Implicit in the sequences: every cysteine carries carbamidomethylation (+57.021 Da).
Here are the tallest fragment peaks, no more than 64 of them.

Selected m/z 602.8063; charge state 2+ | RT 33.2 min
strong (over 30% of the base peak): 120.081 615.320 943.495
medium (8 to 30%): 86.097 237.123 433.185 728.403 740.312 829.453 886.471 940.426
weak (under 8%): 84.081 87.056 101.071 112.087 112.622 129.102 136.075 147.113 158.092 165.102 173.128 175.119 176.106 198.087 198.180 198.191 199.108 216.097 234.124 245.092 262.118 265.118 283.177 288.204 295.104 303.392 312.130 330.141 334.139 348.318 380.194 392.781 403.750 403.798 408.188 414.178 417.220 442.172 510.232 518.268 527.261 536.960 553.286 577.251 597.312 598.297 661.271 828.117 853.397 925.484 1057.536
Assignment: FNGGTLPTGANR
Estimated probability: 0.99
PTMs: none
Chemical formula: C51H81N17O17
Share of listed intensity explained: 67%
Backbone bonds with an ion: 9 of 11
Marked peaks:
* 86.097 = imm(L/I)
* 87.056 = imm(N)
* 112.087 = imm(R-17)
* 120.081 = imm(F)
* 158.092 = y1-17
* 175.119 = y1
* 198.087 = int GGT-18
* 199.108 = int PT
* 216.097 = int GGT
* 234.124 = a2
* 245.092 = b2-17
* 262.118 = b2
* 330.141 = int NGGT
* 417.220 = y4
* 518.268 = y5
* 597.312 = y6-18
* 598.297 = y6-17
* 615.320 = y6
* 728.403 = y7
* 829.453 = y8
* 886.471 = y9
* 925.484 = y10-18
* 943.495 = y10
* 1057.536 = y11
Further peaks fit a co-eluting peptide: TYSIYCQNR [z=2] - b2 265.118, y4 577.251, y5 740.312, y6 853.397, y7 940.426

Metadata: Source species: Schistosoma mansoni. Sample conditions: material: esophageal fragment of adult worm; time: adult, 45 days after mouse infection. The peptides come from proteins digested with trypsin. The instrument used was Q Exactive HF.